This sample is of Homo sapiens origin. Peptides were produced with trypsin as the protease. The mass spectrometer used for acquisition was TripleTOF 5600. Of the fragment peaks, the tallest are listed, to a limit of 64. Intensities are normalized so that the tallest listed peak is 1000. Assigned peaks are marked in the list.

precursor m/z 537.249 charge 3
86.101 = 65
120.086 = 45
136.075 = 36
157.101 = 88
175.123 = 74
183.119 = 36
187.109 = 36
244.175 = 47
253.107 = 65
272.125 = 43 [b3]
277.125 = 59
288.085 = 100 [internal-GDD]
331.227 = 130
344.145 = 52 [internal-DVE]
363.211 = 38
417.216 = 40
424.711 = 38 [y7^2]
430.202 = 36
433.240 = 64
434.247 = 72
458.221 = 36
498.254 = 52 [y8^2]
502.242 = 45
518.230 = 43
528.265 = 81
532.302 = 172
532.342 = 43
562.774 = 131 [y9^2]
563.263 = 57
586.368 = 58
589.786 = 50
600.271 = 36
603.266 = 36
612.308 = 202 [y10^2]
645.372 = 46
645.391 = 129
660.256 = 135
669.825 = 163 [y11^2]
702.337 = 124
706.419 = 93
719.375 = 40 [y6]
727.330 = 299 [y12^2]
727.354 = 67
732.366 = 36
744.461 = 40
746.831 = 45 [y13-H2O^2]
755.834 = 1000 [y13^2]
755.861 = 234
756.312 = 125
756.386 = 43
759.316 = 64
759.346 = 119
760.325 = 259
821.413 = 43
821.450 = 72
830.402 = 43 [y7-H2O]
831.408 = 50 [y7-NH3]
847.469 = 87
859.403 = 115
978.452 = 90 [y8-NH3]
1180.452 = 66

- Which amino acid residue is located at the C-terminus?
  Residue: arginine (R).

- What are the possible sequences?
  1. VGDDVEFEVSSDRR: 0.99

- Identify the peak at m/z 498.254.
  m/z 498.254: y8^2, the last 8 residues (FEVSSDRR), charge 2+.